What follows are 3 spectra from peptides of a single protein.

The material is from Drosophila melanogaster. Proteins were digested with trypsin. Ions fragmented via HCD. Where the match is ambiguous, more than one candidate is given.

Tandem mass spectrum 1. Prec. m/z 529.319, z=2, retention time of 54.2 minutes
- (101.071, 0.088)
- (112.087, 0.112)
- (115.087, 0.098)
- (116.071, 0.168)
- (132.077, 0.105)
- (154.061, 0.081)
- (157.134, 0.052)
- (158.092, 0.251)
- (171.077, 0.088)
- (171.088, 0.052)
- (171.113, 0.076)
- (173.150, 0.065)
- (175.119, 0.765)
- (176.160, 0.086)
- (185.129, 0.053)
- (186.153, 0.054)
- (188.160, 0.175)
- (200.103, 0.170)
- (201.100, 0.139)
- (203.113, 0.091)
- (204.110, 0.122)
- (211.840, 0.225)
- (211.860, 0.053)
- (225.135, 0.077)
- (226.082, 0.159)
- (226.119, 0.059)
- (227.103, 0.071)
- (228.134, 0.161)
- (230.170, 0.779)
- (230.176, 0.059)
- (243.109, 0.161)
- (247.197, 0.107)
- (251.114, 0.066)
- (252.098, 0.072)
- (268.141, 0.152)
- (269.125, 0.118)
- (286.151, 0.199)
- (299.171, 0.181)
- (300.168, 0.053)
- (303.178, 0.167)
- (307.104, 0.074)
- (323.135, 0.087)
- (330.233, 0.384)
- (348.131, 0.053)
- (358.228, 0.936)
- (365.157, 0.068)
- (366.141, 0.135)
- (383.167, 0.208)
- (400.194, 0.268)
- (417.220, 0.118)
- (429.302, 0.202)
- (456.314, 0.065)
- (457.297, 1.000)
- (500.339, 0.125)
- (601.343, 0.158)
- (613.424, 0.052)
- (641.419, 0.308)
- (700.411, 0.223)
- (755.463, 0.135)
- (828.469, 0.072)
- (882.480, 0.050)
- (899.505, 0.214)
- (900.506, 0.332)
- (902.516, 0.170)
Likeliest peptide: (tmt)-QVALNQR [90%]
Ion assignments:
  175.119 y1
  303.178 y2
  417.220 y3
  601.343 y5
  700.411 y6
  358.228 b1
  457.297 b2
  641.419 b4
  755.463 b5
  158.092 y1-NH3
  286.151 y2-NH3
  400.194 y3-NH3
  330.233 a1
  429.302 a2
  500.339 a3
  613.424 a4
  157.134 internal AL-CO
  171.113 internal VA
  185.129 internal AL
  228.134 internal LN
  243.109 internal NQ
  299.171 internal ALN
  101.071 imm. Q
  112.087 imm. R-NH3
  230.170 intact tag

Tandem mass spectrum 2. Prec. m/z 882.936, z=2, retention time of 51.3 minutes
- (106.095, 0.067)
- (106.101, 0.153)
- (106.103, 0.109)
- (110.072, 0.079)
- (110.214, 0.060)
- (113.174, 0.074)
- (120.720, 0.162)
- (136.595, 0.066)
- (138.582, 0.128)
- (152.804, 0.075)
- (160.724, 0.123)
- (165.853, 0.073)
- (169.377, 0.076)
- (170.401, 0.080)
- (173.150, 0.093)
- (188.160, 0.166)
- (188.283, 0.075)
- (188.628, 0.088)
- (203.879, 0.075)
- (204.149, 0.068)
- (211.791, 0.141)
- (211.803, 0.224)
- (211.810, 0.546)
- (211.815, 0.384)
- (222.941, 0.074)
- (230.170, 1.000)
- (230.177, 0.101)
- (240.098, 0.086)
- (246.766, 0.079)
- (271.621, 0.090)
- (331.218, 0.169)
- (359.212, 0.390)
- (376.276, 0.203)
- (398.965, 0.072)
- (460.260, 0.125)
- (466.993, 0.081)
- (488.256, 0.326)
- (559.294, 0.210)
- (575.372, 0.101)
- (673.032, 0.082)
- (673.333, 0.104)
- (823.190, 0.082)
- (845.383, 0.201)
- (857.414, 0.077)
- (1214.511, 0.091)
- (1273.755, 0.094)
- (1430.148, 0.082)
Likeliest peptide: (tmt)-EEANGDTDEGAAK(tmt) [99%]
Ion assignments:
  376.276 y1
  575.372 y4
  359.212 b1
  488.256 b2
  559.294 b3
  673.333 b4
  845.383 b6
  331.218 a1
  460.260 a2
  230.170 intact tag

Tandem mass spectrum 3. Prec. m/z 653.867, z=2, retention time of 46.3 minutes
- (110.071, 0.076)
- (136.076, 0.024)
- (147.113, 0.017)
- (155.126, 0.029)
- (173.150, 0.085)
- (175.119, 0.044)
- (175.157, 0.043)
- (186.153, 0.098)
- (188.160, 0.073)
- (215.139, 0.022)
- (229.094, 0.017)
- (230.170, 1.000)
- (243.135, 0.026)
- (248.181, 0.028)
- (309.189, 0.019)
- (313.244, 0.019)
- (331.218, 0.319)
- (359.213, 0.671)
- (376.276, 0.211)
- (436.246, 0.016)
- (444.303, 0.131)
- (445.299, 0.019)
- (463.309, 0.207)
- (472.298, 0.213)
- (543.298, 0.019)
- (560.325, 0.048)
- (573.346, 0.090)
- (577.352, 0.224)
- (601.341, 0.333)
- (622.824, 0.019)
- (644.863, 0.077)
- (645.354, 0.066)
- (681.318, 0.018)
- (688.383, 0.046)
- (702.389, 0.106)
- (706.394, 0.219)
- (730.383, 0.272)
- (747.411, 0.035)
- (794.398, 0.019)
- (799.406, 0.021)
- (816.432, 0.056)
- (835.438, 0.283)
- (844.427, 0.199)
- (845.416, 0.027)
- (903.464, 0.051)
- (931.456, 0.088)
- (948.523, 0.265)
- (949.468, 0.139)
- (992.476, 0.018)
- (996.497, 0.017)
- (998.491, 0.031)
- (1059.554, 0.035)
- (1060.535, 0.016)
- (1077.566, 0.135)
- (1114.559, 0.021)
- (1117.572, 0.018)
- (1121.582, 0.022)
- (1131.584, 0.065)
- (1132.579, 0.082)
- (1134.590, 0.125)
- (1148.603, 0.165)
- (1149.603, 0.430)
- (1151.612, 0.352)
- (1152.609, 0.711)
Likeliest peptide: (tmt)-EIEENSK(tmt) [99%]
Ion assignments:
  376.276 y1
  463.309 y2
  577.352 y3
  706.394 y4
  835.438 y5
  948.523 y6
  359.213 b1
  472.298 b2
  601.341 b3
  730.383 b4
  844.427 b5
  931.456 b6
  445.299 y2-H2O
  560.325 y3-NH3
  688.383 y4-H2O
  331.218 a1
  444.303 a2
  573.346 a3
  702.389 a4
  816.432 a5
  903.464 a6
  644.863 p-H2O^2+
  645.354 p-NH3^2+
  215.139 internal IE-CO
  243.135 internal IE
  230.170 intact tag

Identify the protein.
Ciz1 zinc finger protein, isoform A (Ciz1, Q9VT61).

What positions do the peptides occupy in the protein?
QVALNQR (504-510), EIEENSK (526-532), EEANGDTDEGAAK (823-835).

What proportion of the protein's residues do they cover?
Residue count: 27 covered of 919 total (3%).